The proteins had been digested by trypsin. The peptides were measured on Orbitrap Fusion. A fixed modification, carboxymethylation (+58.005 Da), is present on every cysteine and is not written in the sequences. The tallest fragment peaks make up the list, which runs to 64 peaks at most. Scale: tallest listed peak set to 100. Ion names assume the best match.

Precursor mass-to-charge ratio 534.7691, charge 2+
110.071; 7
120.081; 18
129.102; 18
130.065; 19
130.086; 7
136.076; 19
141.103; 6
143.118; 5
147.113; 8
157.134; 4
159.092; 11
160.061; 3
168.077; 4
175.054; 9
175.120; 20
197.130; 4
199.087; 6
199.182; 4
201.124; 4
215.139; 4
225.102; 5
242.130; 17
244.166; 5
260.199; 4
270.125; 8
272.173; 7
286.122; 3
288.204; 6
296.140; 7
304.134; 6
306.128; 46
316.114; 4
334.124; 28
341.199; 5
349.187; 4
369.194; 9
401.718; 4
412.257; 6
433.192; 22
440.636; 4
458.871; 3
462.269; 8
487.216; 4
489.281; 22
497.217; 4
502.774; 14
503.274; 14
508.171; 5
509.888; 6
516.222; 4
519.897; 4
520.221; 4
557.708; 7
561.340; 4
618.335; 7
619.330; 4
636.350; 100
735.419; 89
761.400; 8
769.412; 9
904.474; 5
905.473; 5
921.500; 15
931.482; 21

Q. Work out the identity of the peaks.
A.
636.350	y5
735.419	y6
306.128	a2
334.124	b2
489.281	y4
433.192	b3
175.120	y1
120.081	imm. F
921.500	y7
503.274	parent-CH4SO++ M+1
502.774	parent-CH4SO++
159.092	imm. W
369.194	b3-CH4SO
270.125	b2-CH4SO
618.335	y5-H2O
288.204	y2
905.473	y7-NH3 M+1
904.474	y7-NH3
316.114	b2-H2O

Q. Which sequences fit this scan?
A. M(ox)WVFSNLR
Est. probability: 99%
Other candidates: none close

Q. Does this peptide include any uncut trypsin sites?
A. There are none.

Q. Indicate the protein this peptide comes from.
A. DDAH family member 2, ADMA-independent (LY6G6C, A0A8D0Z2J0), residues 57 to 64; the same sequence is also encoded elsewhere (other genes: 1).

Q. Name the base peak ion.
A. The m/z 636.350 peak is y5, meaning the last 5 residues (FSNLR), charge 1+.